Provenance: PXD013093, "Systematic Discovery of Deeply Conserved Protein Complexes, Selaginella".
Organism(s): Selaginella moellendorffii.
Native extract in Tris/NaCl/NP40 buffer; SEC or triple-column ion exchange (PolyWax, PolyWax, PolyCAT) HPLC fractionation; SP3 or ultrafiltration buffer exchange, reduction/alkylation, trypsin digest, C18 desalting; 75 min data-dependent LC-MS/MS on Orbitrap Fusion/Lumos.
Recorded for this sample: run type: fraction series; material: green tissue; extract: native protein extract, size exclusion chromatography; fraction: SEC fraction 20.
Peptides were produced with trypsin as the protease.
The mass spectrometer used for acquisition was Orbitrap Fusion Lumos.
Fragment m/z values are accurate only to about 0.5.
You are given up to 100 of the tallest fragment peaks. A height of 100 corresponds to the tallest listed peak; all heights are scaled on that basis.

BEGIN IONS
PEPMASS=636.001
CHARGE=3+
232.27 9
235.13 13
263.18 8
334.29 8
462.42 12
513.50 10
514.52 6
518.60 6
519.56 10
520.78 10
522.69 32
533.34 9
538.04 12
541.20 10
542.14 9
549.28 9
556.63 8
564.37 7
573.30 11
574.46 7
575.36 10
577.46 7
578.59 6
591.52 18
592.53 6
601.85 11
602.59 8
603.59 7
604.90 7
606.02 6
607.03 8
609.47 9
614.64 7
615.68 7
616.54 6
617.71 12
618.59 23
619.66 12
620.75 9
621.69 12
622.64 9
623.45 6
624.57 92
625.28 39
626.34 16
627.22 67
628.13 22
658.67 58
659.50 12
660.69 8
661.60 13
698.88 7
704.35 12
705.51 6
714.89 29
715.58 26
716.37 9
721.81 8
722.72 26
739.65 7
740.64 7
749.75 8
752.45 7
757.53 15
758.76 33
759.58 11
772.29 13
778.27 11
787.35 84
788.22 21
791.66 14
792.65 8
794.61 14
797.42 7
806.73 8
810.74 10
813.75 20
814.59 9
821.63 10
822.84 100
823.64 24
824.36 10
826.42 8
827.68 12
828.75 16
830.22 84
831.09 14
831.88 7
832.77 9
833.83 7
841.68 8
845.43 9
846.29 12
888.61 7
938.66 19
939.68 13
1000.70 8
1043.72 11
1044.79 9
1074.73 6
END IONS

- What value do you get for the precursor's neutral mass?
  The neutral mass is 1904.981 Da, from (m/z − 1.00728) × 3.

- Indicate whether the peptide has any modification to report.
  No modification to report.

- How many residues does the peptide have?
  18 residues long.

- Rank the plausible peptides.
  DFAGSLIKPGVTTDEIDK, 95%

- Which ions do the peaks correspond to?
  1074.73 (y10), 538.04 (y10^2), 601.85 (y11^2 +K), 658.67 (y12^2 +I), 714.89 (y13^2 +L), 758.76 (y14^2 +S), 787.35 (y15^2 +G), 263.18 (b2 +DF), 334.29 (b3 +A), 704.35 (b7), 573.30 (b6-18), 235.13 (a2), 822.84 (b16^2 or y16^2), 705.51 (b7 13C)

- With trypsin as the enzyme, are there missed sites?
  None present.

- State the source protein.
  Methionine aminopeptidase (SELMODRAFT_270346, D8QXE1), residues 120 to 137; number of other genes with the same peptide: 1.

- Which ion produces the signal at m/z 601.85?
  The m/z 601.85 peak is y11^2, meaning the last 11 residues (KPGVTTDEIDK), charge 2+.